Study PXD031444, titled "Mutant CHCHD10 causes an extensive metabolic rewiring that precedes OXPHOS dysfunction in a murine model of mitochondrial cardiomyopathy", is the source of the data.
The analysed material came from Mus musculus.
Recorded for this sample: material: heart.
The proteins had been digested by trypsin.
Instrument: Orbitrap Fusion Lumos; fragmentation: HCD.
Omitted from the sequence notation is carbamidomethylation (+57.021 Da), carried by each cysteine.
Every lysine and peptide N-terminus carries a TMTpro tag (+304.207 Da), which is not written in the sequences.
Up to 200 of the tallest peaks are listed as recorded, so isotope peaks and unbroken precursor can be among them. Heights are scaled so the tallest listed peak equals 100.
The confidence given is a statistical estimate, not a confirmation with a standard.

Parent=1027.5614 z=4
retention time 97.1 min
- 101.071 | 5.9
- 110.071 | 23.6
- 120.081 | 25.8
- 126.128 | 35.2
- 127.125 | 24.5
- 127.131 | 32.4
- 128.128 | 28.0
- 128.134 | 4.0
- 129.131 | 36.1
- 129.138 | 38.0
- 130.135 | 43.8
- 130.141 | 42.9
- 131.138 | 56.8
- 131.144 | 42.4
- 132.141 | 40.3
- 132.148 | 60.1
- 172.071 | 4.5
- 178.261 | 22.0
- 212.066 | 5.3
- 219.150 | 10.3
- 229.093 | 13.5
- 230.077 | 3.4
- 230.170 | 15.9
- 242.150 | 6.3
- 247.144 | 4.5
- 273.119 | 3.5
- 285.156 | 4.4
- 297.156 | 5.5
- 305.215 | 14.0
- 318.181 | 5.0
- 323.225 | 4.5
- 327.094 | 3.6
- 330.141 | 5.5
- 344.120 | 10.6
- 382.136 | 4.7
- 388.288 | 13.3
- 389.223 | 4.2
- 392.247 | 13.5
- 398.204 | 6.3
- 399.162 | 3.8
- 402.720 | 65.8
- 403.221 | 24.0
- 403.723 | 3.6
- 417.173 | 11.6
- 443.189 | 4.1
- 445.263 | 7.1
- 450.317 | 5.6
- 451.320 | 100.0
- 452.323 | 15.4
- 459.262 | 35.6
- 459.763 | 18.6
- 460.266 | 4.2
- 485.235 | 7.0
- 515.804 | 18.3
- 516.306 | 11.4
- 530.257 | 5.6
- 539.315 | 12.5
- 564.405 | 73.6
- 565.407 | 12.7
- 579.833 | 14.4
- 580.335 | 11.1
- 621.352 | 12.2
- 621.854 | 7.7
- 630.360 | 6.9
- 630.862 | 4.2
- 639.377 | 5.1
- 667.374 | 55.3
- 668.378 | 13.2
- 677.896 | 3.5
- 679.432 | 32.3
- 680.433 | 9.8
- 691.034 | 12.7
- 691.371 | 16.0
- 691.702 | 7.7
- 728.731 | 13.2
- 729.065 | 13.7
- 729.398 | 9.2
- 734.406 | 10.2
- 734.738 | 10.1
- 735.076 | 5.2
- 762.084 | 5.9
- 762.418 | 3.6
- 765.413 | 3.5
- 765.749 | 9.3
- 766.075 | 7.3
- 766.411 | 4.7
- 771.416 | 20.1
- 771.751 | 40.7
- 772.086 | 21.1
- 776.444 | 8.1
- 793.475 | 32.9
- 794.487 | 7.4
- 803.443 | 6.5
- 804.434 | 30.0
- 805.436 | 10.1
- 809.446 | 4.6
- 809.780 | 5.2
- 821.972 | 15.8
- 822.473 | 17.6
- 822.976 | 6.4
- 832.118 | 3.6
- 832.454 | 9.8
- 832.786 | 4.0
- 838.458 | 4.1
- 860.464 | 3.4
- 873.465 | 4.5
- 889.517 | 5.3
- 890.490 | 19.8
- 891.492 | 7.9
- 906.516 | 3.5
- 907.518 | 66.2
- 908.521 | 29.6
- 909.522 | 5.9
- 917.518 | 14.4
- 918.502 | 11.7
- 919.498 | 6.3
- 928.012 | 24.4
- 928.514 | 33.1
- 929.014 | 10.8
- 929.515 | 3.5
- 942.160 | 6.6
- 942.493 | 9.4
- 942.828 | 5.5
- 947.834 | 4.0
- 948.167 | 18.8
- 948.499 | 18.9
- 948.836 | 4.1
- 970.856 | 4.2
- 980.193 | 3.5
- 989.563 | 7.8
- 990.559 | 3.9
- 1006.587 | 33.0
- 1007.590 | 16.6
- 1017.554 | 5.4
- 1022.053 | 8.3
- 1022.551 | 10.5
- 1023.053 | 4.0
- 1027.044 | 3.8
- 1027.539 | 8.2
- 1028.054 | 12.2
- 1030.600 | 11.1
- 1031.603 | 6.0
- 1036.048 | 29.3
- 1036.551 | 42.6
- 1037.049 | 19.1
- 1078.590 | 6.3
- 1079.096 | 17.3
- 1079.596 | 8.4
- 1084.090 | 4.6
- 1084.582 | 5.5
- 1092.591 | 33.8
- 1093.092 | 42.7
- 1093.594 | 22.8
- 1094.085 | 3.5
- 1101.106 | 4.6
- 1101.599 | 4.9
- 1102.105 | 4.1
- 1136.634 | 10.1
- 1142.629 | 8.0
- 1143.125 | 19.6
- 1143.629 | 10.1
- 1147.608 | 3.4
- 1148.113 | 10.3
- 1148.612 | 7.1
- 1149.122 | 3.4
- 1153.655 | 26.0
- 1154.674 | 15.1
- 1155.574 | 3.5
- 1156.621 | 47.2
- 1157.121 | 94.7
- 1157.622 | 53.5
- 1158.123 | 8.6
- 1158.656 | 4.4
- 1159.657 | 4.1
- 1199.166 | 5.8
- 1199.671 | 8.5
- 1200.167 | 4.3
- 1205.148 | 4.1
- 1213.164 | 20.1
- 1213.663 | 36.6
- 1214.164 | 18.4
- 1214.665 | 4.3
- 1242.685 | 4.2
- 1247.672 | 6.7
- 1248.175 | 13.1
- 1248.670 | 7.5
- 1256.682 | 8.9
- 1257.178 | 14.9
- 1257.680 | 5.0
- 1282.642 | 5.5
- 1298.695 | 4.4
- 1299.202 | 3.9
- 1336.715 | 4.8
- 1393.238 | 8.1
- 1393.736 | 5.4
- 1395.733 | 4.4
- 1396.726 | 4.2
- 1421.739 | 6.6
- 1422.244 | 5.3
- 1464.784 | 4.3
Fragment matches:
ion	m/z
y1	451.320
y2	564.405
y3	679.432
y4	793.475
y5	907.518
y6	1006.587
y7	1153.655
b1	392.247
b2	539.315
b3	667.374
b4	804.434
b4²⁺	402.720
b5	917.518
b5²⁺	459.262
b6	1030.600
b6²⁺	515.804
b7	1158.656
b7²⁺	579.833
b8²⁺	630.360
b11²⁺	821.972
b13²⁺	928.012
b15²⁺	1036.048
b15³⁺	691.034
b16²⁺	1092.591
b16³⁺	728.731
b17²⁺	1156.621
b17³⁺	771.416
b18²⁺	1213.164
b19²⁺	1256.682
b23³⁺	947.834
y4-NH3	776.444
y5-NH3	890.490
y6-NH3	989.563
y7-NH3	1136.634
b8-NH3	1242.685
b8-H2O²⁺	621.352
b9-H2O²⁺	677.896
b17-NH3²⁺	1148.113
b19-H2O²⁺	1247.672
b19-NH3²⁺	1248.175
b20-NH3²⁺	1298.695
a3	639.377
a5	889.517
GN internal	172.071
FV-CO internal	219.150
NN internal	229.093
ND internal	230.077
LQ internal	242.150
FV internal	247.144
TGN internal	273.119
NGL internal	285.156
GLF internal	318.181
TGNG internal	330.141
NND internal	344.120
VNND internal	443.189
Imm-Q	101.071
Imm-H	110.071
Imm-F	120.081
whole tag	305.215
reporter ion	126.128
reporter ion	127.125
reporter ion	127.131
reporter ion	128.128
reporter ion	128.134
reporter ion	129.131
reporter ion	129.138
reporter ion	130.135
reporter ion	130.141
reporter ion	131.138
reporter ion	131.144
reporter ion	132.141
reporter ion	132.148
b4²⁺ iso1	403.221
b4²⁺ iso2	403.723
y1 iso1	452.323
b5²⁺ iso1	459.763
b5²⁺ iso2	460.266
b6²⁺ iso1	516.306
y2 iso1	565.407
b7²⁺ iso1	580.335
b8-H2O²⁺ iso1	621.854
b8²⁺ iso1	630.862
b3 iso1	668.378
y3 iso1	680.433
b15³⁺ iso1	691.371
b15³⁺ iso2	691.702
b16³⁺ iso1	729.065
b16³⁺ iso2	729.398
b17³⁺ iso1	771.751
b17³⁺ iso2	772.086
b4 iso1	805.436
b11²⁺ iso1	822.473
b11²⁺ iso2	822.976
y5-NH3 iso1	891.492
y5 iso1	908.521
y5 iso2	909.522
b13²⁺ iso1	928.514
b13²⁺ iso2	929.014
b13²⁺ iso3	929.515
y6-NH3 iso1	990.559
y6 iso1	1007.590
b6 iso1	1031.603
b15²⁺ iso1	1036.551
b15²⁺ iso2	1037.049
b16²⁺ iso1	1093.092
b16²⁺ iso2	1093.594
b17-NH3²⁺ iso1	1148.612
b17-NH3²⁺ iso2	1149.122
b17²⁺ iso1	1157.121
b17²⁺ iso2	1157.622
b17²⁺ iso3	1158.123
b7 iso1	1159.657
b18²⁺ iso1	1213.663
b18²⁺ iso2	1214.164
b18²⁺ iso3	1214.665
b19-NH3²⁺ iso1	1248.670
b19²⁺ iso1	1257.178
b19²⁺ iso2	1257.680
b20-NH3²⁺ iso1	1299.202
Proposed peptide: SFQHLLQTLNRPDSELQLSTGNGLFVNNDLK [0.99]
Elemental formula: C169[13C]14H294N46[15N]4O56
Matched intensity: 81%
Bonds covered: 23 of 30
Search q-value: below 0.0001
Residues whose order the peaks leave open: L9-R11, P12-D13, S14-E15, T20-G23